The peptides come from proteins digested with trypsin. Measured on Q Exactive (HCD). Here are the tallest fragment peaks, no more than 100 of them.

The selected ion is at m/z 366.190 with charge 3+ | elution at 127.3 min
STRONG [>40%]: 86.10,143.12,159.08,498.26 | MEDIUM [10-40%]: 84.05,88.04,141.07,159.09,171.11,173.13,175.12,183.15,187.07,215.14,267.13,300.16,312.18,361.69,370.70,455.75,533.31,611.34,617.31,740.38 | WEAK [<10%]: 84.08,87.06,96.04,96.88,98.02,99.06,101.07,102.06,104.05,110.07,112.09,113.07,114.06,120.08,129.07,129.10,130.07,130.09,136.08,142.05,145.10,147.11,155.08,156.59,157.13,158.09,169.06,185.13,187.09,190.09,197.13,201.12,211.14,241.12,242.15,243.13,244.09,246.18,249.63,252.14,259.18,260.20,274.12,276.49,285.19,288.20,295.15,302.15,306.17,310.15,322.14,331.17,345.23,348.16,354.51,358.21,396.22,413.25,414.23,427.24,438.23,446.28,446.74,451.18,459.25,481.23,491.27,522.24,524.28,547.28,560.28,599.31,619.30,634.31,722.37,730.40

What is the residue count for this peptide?
9 residues in total.

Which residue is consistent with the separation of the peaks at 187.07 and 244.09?
Gap: 57.02 | Match: glycine (G) | Residue mass: 57.02

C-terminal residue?
Residue: arginine (R).

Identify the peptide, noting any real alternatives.
1. DAGLEIWHR | confident, 99%

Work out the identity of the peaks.
84.05 = imm(E-H2O), 86.10 = imm(L/I), 88.04 = a(1)+, 101.07 = internal AG-CO, 102.06 = imm(E), 110.07 = imm(H), 112.09 = imm(R-NH3), 129.07 = internal AG, 143.12 = internal GL-CO, 156.59 = y(2)++, 158.09 = y(1)-NH3+, 159.08 = a(2)+, 159.09 = imm(W), 169.06 = b(2)-H2O+, 171.11 = internal GL, 175.12 = y(1)+, 187.07 = b(2)+, 215.14 = internal LE-CO, 241.12 = y(3)-NH3++, 242.15 = internal AGL, 243.13 = internal LE, 244.09 = b(3)+, 249.63 = y(3)++, 295.15 = y(2)-NH3+, 300.16 = internal GLE, 306.17 = y(4)++, 312.18 = y(2)+, 361.69 = y(5)-H2O++, 370.70 = y(5)++, 427.24 = y(6)++, 446.74 = y(7)-H2O++, 455.75 = y(7)++, 481.23 = y(3)-NH3+, 491.27 = y(8)++, 498.26 = y(3)+, 599.31 = b(6)+, 611.34 = y(4)+, 722.37 = y(5)-H2O+, 740.38 = y(5)+

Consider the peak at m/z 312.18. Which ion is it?
It is y(2)+ at m/z 312.18: the last 2 residues (HR), charge 1+.

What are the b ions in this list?
b2, b3 and b6.